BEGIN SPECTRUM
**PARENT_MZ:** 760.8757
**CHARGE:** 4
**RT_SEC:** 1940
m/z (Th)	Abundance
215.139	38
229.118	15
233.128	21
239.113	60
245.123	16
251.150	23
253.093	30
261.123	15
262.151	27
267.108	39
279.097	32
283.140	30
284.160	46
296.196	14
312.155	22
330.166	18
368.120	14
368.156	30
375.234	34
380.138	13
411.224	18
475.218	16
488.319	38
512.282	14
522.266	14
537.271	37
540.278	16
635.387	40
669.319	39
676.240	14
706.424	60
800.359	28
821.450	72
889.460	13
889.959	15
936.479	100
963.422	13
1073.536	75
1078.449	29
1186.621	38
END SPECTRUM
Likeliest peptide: STLTHEMYDGKYDITVLHDDAFIISR
Reliability: confident
Modifications: none | Matched intensity: 89% | Backbone bonds with an ion: 15 of 25 | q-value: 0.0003 | Precursor neutral mass: 3039.474 Da | Order taken from the database: S1-H5, G10-K11, Y12-V16, S25-R26
Fragment ions: int TL 215.139, int DI 229.118, int TH 239.113, y2-NH3 245.123, int LH 251.150, int HD 253.093, y2 262.151, int HE 267.108, int YD 279.097, b3-H2O 284.160, int DIT-H2O 312.155, int DIT 330.166, int HDD 368.120, int THE 368.156, y3 375.234, y4 488.319, a5 512.282, b5-H2O 522.266, y9++ 537.271, b5 540.278, y5 635.387, b6 669.319, y6 706.424, b7 800.359, y7 821.450, y15++ 889.460, y15++ M+1 889.959, y8 936.479, b8 963.422, y9 1073.536, b9 1078.449, y10 1186.621

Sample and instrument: For digestion, trypsin was used. How were the spectra acquired? On Q Exactive, using HCD.